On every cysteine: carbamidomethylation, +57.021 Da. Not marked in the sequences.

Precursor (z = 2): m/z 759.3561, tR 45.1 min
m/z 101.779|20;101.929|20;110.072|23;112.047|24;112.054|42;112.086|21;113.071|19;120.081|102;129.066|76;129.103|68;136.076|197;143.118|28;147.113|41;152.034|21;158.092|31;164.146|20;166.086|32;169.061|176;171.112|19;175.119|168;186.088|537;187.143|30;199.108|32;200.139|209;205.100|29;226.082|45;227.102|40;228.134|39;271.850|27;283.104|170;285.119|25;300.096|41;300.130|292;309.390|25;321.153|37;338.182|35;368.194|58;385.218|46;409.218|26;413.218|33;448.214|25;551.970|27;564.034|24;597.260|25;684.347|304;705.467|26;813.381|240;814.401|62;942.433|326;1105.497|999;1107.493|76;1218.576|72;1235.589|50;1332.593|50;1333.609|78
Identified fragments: 175.12 = y1, 338.18 = y2, 409.22 = y3, 684.35 = y6, 813.38 = y7, 942.43 = y8, 1105.50 = y9, 1218.58 = y10, 186.09 = b2, 300.13 = b3, 413.22 = b4, 321.15 = y2-17, 169.06 = b2-17, 283.10 = b3-17, 158.09 = a2, 385.22 = a4, 200.14 = int NI-28, 228.13 = int NI, 112.09 = imm(R-17), 120.08 = imm(F), 136.08 = imm(Y)
Hits:
1. GQNIYEEGFAAYR (confidence 0.99)
Modifications: none | Chemical formula: C68H96N18O22 | Calculated mass: 1516.6947 Da | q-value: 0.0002

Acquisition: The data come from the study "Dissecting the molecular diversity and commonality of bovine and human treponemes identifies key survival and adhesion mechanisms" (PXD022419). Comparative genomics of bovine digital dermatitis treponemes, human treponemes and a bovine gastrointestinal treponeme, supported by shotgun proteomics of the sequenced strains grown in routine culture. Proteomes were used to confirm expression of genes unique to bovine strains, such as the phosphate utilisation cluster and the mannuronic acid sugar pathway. Recorded for this sample: organism: Treponema pedis; material: cell pellet. Proteolysis: trypsin. The mass spectrometer used for acquisition was Q Exactive.